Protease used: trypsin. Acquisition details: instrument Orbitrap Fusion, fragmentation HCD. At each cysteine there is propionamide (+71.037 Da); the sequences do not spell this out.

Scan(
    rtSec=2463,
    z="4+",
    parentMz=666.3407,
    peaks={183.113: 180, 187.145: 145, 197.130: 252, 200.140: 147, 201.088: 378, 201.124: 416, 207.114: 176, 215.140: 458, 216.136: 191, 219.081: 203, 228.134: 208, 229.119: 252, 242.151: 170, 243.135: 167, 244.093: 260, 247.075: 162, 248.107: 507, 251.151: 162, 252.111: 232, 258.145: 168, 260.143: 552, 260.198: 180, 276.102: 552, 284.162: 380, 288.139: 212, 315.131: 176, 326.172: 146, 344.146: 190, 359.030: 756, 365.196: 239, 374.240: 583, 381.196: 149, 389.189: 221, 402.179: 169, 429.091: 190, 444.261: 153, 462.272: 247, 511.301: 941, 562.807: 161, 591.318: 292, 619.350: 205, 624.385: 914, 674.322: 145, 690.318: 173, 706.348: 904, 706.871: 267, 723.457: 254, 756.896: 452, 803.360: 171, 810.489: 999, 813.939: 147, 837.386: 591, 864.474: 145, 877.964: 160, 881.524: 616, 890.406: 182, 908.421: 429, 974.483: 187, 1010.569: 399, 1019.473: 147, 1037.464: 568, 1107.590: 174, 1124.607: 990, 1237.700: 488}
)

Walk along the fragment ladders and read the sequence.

The precursor ion (m/z 666.3407, charge 4+) has a neutral mass of 2661.334 Da.

Stepping through the y ions from the C-terminus, beginning from water plus a proton (19.018):
y2 260.198: +241.180 = a mass that would fit K + L/I
y3 374.240: +114.042 = N
y4 511.301: +137.061 = H
y5 624.385: +113.084 = L/I
y6 723.457: +99.072 = V
y7 810.489: +87.032 = S
y8 881.524: +71.035 = A
y9 1010.569: +129.045 = E
y10 1124.607: +114.038 = N
y11 1237.700: +113.093 = L/I
From the final y ion to the full peptide (MH+): 1424.64 = an unresolved gap

b ladder as read from the N-terminus, with a proton (1.007) as the base:
b? 462.272: +461.265 = an unresolved gap
b? 591.318: +129.046 = E
b? 706.348: +115.030 = D
b? 837.386: +131.038 = M
b? 908.421: +71.035 = A
b? 1037.464: +129.043 = E

Between the cleavages of b 1037.464 and y 1237.700, by the precursor mass: 388.18 = an unresolved gap

The steps fix [461.265]EDMAE[388.18]LNEASVLHN[241.180], where a mass stands for residues that they leave open. Read L as L or I.

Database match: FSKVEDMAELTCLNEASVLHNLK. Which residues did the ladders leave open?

461.265 = FSKV (calculated 461.264)
388.18 = LTC(pam) (calculated 388.178)
241.180 = LK (calculated 241.179)
The peptide's calculated mass is 2661.314 Da.

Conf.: 0.99
Ion assignments: [(187.145, "int LT-CO"), (197.130, "int LT-H2O"), (200.140, "int LN-CO"), (201.088, "int AE"), (201.124, "int VE-CO"), (207.114, "a2"), (215.140, "int LT"), (216.136, "int SK"), (219.081, "int DM-CO"), (228.134, "int LN"), (229.119, "int VE"), (243.135, "int EL"), (244.093, "int NE"), (247.075, "int DM"), (248.107, "int TC-CO"), (251.151, "int LH"), (252.111, "int HN"), (258.145, "int ASV"), (260.143, "int CL-CO"), (260.198, "y2"), (276.102, "int TC"), (288.139, "int CL"), (315.131, "int NEA"), (344.146, "int VED"), (365.196, "int LHN"), (374.240, "y3"), (389.189, "int LTC"), (402.179, "int CLN"), (444.261, "b4-H2O"), (462.272, "b4"), (511.301, "y4"), (562.807, "y10^2"), (591.318, "b5"), (619.350, "y11^2"), (624.385, "y5"), (706.348, "b6"), (723.457, "y6"), (756.896, "y13^2"), (810.489, "y7"), (837.386, "b7"), (877.964, "y15^2"), (881.524, "y8"), (890.406, "b8-H2O"), (908.421, "b8"), (1010.569, "y9"), (1037.464, "b9"), (1107.590, "y10-NH3"), (1124.607, "y10"), (1237.700, "y11")]